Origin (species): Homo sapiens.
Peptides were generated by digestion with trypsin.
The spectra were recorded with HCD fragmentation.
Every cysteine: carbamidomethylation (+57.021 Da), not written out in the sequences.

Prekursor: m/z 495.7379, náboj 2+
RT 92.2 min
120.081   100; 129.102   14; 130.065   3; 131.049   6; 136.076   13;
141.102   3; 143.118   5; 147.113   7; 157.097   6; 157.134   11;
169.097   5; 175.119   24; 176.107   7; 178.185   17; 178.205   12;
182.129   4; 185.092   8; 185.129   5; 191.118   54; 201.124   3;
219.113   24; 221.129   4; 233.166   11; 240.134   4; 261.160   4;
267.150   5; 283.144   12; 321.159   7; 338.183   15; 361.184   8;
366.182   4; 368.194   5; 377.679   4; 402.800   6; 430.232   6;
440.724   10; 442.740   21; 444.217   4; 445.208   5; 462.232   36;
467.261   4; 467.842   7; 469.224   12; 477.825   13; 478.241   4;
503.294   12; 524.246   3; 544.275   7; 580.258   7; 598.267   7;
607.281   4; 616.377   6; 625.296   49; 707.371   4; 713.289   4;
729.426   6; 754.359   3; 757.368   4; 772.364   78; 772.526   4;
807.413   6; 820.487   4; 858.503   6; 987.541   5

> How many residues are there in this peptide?
Its length is 8 residues.

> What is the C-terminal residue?
R, arginine.

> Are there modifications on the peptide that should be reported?
None to report.

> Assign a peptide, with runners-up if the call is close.
* AFFYTGER (confident, 99%)

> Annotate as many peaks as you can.
120.081 imm F, 772.364 y6, 191.118 a2, 625.296 y5, 462.232 y4, 219.113 b2, 175.119 y1, 338.183 a3, 136.076 imm Y, 361.184 y3, 445.208 y4-NH3, 366.182 b3, 377.679 y6-H2O++, 607.281 y5-H2O, 444.217 y4-H2O, 754.359 y6-H2O

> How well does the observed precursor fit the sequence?
That is an error of +0.6 ppm, since the calculated m/z is 495.7376.

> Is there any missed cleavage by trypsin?
No, none.

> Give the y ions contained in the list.
y1, y3, y4, y5 and y6.

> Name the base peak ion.
What appears at m/z 120.081 is imm F, namely the immonium ion of phenylalanine.